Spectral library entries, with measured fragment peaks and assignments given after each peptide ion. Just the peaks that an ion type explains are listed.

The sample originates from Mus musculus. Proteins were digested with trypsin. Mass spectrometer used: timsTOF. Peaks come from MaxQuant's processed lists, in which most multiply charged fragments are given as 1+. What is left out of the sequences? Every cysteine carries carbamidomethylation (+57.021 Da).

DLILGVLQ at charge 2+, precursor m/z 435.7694
72.081 161 imm. V
84.045 115 imm. Q-NH3
86.097 999 imm. L/I
101.071 47 imm. Q
129.102 37 int(GV-CO)
130.050 478 y_1-NH3
147.076 790 y_1
157.096 19 int(GV)
171.112 25 int(LG)
199.180 53 int(LI-CO)
201.123 679 a_2
227.175 75 int(LI)
229.118 346 b_2
243.133 46 y_2-NH3
260.160 361 y_2
270.180 205 int(LGV)
284.196 85 int(ILG)
342.201 106 b_3
383.264 85 int(ILGV)
399.223 97 y_4-NH3
484.314 45 a_5
512.306 53 b_5
Confidence: 95%

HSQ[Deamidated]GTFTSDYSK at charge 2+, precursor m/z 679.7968
110.072 999 imm. H
120.081 39 imm. F
129.103 300 y_1-H2O
130.087 99 y_1-NH3
136.076 244 imm. Y
147.113 196 y_1
197.104 51 a_2
207.089 19 b_2-H2O
216.135 55 y_2-H2O
225.098 291 b_2
234.145 191 y_2
251.103 21 int(YS)
354.143 29 b_3
397.208 110 y_3
512.235 40 y_4
599.270 56 y_5
700.314 43 y_6
742.312 21 b_7-H2O
847.386 38 y_7
944.381 40 b_9-H2O
962.390 93 b_9
1005.454 101 y_9
1116.491 30 y_10-H2O
1125.460 28 b_10
1134.505 95 y_10
1203.529 20 y_11-H2O
1221.528 180 y_11
Confidence: 99%

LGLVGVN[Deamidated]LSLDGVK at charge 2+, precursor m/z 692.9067
129.102 454 y_1-H2O
130.086 177 y_1-NH3
143.118 497 a_2
147.113 300 y_1
171.113 565 b_2
246.181 83 y_2
270.181 121 int(GLV)
284.196 880 b_3
303.203 256 y_3
327.202 109 int(GLVG)
418.231 162 y_4
618.347 183 y_6
731.430 186 y_7
846.459 351 y_8
945.531 165 y_9
1002.549 999 y_10
1101.617 304 y_11
Confidence: 99%

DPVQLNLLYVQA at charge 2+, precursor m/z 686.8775
101.071 272 imm. Q
136.076 999 imm. Y
200.103 444 y_2-H2O
201.087 406 y_2-NH3
218.113 233 y_2
325.187 179 int(PVQ)
438.273 56 int(PVQL)
440.215 64 b_4
667.340 69 b_6
780.423 320 b_7
893.509 195 b_8
1056.567 75 b_9
Confidence: 99%

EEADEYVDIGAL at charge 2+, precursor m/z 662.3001
102.056 275 a_1
132.102 950 y_1
136.076 999 imm. Y
185.129 108 y_2-H2O
203.139 299 y_2
241.082 182 b_2-H2O
242.150 144 y_3-H2O
260.160 191 y_3
286.139 230 int(DIG)
316.113 135 int(EAD)
357.177 110 int(DIGA)
427.145 139 b_4-H2O
556.187 206 b_5-H2O
574.201 83 b_5
737.268 160 b_6
951.358 193 b_8
Confidence: 99%